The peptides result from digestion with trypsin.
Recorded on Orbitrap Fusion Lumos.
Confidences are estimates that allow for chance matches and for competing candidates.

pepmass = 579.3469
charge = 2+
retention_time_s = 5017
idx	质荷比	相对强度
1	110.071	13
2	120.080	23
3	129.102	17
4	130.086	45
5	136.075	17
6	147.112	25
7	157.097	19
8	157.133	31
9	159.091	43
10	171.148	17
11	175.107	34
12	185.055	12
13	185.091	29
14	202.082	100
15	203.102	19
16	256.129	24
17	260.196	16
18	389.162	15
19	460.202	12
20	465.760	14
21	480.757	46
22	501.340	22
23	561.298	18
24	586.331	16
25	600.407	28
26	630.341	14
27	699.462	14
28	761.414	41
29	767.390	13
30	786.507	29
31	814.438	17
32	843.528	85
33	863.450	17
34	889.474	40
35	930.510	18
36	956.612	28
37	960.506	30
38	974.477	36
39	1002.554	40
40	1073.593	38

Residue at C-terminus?
K, lysine.

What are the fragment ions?
b2 (202.082) | y8 (843.528) | y1-NH3 (130.086) | y7 (786.507) | y5 (600.407) | y9 (956.612) | y1 (147.112) | y4 (501.340) | y1-H2O (129.102) | y2 (260.196) | b2-NH3 (185.055)

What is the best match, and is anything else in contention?
SNLGSVVLQLK (99%)
Likely also present: TTAAMWALQTVEKER (3+, m/z 578.96): b2 (203.102) | y4 (561.298) | y6 (761.414) | y7 (889.474) | b9 (974.477) | y8 (1002.554) | y9 (1073.593)